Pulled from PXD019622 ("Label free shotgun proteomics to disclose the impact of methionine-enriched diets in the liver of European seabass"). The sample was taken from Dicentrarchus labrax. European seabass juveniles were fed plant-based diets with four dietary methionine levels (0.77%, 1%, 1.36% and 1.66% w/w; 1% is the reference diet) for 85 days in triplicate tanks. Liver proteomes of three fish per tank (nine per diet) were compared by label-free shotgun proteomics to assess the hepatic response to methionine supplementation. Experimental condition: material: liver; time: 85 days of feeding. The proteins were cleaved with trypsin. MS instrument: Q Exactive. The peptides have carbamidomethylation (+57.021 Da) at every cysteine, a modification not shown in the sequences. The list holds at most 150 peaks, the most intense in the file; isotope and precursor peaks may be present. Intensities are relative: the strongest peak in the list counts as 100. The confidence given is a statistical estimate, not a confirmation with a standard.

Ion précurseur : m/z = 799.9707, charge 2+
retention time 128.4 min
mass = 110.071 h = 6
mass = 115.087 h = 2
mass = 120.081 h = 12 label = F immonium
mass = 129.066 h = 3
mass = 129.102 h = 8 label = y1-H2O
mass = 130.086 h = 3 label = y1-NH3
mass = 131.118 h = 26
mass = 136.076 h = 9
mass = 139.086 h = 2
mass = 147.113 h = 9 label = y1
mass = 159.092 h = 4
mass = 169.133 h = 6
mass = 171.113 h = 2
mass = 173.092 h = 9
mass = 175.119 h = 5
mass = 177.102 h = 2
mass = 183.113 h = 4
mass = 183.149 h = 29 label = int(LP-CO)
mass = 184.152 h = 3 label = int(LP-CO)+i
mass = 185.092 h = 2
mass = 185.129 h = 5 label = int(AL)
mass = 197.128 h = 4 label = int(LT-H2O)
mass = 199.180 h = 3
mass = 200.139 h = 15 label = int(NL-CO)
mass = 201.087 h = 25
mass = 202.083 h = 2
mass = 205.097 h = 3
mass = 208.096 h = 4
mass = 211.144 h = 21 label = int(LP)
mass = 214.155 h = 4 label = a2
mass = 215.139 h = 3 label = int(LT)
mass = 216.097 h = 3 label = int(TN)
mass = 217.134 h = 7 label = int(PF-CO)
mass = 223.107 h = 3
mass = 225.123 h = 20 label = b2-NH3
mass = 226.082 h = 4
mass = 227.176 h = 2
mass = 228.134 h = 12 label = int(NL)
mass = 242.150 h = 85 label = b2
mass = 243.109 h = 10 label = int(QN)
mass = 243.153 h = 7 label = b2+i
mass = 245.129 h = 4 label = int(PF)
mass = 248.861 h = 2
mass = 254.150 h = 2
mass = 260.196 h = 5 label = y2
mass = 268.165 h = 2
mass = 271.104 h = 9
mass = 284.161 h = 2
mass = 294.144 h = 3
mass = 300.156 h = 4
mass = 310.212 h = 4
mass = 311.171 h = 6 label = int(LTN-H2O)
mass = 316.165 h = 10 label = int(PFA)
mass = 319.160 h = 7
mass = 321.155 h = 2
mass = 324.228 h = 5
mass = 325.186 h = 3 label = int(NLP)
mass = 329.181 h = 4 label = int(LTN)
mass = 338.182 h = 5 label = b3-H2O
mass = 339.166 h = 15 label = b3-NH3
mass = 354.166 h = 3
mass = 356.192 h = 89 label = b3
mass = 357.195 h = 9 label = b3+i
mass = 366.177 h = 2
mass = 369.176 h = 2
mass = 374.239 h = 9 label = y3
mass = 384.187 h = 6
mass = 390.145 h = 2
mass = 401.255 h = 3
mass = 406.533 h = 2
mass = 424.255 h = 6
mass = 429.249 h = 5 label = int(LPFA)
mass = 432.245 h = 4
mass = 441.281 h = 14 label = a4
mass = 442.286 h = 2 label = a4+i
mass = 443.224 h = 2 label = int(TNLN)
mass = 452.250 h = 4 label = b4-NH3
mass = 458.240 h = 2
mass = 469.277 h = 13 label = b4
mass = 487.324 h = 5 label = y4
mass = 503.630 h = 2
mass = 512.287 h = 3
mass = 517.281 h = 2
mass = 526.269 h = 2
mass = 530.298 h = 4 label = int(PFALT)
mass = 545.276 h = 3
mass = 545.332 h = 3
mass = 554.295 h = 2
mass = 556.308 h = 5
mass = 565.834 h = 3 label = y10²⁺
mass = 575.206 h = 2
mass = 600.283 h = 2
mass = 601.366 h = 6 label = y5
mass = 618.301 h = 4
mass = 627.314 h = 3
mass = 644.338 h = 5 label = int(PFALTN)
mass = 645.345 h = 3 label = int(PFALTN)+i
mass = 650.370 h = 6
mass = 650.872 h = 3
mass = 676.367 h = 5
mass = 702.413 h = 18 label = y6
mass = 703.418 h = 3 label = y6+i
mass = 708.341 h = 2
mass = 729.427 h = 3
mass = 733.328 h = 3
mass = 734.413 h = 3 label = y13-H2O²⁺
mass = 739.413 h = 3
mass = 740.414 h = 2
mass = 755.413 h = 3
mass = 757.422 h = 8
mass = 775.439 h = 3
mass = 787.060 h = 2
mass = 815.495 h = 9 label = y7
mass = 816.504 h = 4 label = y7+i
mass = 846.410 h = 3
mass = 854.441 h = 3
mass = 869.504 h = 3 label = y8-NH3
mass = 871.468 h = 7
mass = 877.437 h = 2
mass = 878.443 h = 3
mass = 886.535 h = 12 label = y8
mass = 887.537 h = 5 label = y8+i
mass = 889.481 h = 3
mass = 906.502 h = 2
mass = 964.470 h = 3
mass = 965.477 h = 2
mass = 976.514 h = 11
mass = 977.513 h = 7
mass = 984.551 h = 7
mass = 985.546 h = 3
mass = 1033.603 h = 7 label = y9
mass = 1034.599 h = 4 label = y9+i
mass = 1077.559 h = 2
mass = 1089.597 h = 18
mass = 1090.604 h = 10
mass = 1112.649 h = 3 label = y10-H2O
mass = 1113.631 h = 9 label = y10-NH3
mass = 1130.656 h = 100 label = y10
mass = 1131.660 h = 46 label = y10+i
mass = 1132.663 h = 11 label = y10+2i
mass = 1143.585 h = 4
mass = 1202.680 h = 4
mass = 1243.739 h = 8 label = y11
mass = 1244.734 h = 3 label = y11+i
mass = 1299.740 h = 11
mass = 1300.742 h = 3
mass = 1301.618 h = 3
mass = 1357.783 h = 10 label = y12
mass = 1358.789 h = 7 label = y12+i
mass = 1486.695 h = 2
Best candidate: LQNLPFALTNLNLK
P(correct): 99%
Modifications: none; Monoisotopic mass: 1597.9192 Da; Explained intensity: 65%; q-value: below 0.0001; Residues the ladder does not order: L1-Q2